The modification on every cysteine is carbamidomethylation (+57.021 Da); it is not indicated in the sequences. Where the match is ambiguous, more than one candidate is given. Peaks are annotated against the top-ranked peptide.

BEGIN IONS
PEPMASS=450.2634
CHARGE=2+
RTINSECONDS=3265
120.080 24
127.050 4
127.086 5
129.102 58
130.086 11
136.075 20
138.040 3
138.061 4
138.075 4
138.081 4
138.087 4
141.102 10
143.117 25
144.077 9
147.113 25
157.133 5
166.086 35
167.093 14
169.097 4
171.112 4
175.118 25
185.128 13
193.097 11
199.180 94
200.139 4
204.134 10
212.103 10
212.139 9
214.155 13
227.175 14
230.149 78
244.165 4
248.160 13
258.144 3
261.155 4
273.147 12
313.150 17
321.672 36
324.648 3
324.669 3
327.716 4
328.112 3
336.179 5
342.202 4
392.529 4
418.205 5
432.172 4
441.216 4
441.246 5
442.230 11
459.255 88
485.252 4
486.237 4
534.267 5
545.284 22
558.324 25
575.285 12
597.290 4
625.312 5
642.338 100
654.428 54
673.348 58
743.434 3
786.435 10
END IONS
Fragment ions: [(147.113, "y1 +K"), (248.160, "y2 +T"), (459.255, "y4 +PN"), (558.324, "y5 +V"), (673.348, "y6 +D"), (786.435, "y7 +I"), (227.175, "b2 +LI"), (342.202, "b3 +D"), (129.102, "y1-H2O"), (130.086, "y1-NH3"), (230.149, "y2-H2O"), (441.246, "y4-H2O"), (442.230, "y4-NH3"), (199.180, "a2"), (313.150, "internal PNT")]
Matches:
  LIDVPNTK (prob. 99%)
Calculated monoisotopic mass: 898.5124 Da | Precursor mass error: -0.2 ppm | Share of listed intensity explained: 47% | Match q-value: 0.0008 | Order not shown by the fragments: P5-N6

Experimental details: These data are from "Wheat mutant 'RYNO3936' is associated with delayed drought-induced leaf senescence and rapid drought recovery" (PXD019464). The sample material stems from Triticum aestivum. Recorded for this sample: material: leaf. The digest was prepared with trypsin. The measurements were made on Orbitrap Fusion.